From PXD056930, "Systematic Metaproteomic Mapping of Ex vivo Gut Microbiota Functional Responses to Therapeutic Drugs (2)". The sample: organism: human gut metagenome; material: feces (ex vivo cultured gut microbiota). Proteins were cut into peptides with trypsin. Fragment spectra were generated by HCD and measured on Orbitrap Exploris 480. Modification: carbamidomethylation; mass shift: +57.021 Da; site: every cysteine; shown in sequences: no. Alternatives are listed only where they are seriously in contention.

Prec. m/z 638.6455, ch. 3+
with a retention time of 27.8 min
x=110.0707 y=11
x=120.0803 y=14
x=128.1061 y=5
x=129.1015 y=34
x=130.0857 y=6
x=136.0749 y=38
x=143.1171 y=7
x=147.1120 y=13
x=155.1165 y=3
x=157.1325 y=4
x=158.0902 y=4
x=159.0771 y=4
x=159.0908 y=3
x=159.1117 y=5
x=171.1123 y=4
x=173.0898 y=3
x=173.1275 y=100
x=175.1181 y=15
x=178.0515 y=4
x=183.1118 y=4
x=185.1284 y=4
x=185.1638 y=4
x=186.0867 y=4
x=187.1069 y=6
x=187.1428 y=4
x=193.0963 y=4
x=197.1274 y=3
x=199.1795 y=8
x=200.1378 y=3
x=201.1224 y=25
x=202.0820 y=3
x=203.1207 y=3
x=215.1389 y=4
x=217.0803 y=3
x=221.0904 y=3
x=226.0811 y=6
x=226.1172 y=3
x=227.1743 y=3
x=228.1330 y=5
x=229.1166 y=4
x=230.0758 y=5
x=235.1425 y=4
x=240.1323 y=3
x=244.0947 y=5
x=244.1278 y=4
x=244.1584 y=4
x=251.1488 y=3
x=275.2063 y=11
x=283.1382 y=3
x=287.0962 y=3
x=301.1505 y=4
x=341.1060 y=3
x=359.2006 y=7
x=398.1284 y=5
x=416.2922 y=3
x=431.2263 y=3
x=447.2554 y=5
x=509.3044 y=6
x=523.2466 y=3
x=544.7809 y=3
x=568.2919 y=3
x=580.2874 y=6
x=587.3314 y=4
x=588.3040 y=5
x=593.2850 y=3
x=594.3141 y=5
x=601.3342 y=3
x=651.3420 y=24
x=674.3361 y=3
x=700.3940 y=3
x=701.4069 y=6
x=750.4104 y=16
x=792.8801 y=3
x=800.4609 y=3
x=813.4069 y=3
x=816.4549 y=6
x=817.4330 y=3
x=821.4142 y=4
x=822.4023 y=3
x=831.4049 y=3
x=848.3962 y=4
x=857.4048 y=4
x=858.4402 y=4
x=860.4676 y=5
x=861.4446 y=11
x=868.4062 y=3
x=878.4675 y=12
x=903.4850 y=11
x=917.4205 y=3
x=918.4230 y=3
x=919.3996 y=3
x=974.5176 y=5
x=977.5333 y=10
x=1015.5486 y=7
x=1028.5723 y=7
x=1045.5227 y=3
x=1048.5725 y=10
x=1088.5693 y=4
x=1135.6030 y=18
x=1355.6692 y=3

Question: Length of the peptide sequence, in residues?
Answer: Its length is 18 residues.

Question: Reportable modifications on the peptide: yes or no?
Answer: None.

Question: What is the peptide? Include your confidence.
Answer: TVENDGYSAVQVGFGDKK
Est. probability: 0.99
Close rivals: none found

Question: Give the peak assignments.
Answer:
  173.1275 a2
  136.0749 Y immonium
  129.1015 y1-H2O
  201.1224 b2
  651.3420 y6
  1135.6030 y11
  750.4104 y7
  120.0803 F immonium
  147.1120 y1
  878.4675 y8
  275.2063 y2
  861.4446 y8-NH3
  977.5333 y9
  1048.5725 y10
  143.1171 int. AV-CO
  130.0857 y1-NH3
  187.1069 y3-NH3^2+
  447.2554 y4
  230.0758 int. ND
  228.1330 int. VQ
  171.1123 int. AV
  229.1166 int. VE
  848.3962 y16-H2O^2+
  193.0963 int. GY-CO
  857.4048 y16^2+
  301.1505 int. GDK
  183.1118 b2-H2O
  159.0771 int. SA
  244.1278 int. DK
  287.0962 int. NDG
  200.1378 int. VQ-CO
  221.0904 int. GY
  202.0820 int. ND-CO
  431.2263 y8-NH3^2+
  792.8801 y15^2+

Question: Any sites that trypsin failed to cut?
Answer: Total missed: 1 (after K17).

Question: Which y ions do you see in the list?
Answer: y1, y2, y4, y6, y7, y8, y9, y10, y11, y15 and y16.

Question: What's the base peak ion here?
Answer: m/z 173.1275, ion a2, the first 2 residues (TV), charge 1+, minus CO.

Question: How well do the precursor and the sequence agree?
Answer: That is an error of -1.0 ppm, since the calculated m/z is 638.6462.